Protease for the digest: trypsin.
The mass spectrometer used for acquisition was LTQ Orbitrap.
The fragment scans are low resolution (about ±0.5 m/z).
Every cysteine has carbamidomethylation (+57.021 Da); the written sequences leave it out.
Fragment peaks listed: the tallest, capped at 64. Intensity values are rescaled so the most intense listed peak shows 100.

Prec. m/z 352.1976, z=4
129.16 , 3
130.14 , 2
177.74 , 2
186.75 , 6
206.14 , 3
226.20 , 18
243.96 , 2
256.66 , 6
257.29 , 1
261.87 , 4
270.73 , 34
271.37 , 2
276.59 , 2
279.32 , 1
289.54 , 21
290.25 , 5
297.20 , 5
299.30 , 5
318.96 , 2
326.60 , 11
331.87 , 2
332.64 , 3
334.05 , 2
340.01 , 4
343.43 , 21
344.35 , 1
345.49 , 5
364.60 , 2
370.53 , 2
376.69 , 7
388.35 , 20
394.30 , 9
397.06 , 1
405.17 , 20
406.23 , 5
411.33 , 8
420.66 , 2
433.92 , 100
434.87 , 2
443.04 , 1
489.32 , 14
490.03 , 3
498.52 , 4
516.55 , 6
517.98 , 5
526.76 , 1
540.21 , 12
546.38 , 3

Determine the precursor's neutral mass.
Using (m/z − 1.00728) × 4, the mass is 1404.761 Da.

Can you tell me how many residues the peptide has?
15 residues.

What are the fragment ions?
[(405.17, "y8++"), (433.92, "y9++ +G"), (289.54, "y9+++"), (498.52, "y10++ +E"), (226.20, "b2 +KP"), (297.20, "b3 +A"), (411.33, "b5 +GG"), (540.21, "b6 +E"), (299.30, "b7++ +G"), (129.16, "y1-H2O"), (489.32, "y10-H2O++"), (270.73, "b6++ or y8+++"), (394.30, "b5-NH3 or y13+++")]

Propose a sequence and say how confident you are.
KPAGGEGGGAHINLK [0.99]

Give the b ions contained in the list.
b2, b3, b5, b6 and b7.

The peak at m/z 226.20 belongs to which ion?
The ion b2 accounts for m/z 226.20: the first 2 residues (KP), charge 1+.

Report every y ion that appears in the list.
y8, y9 and y10.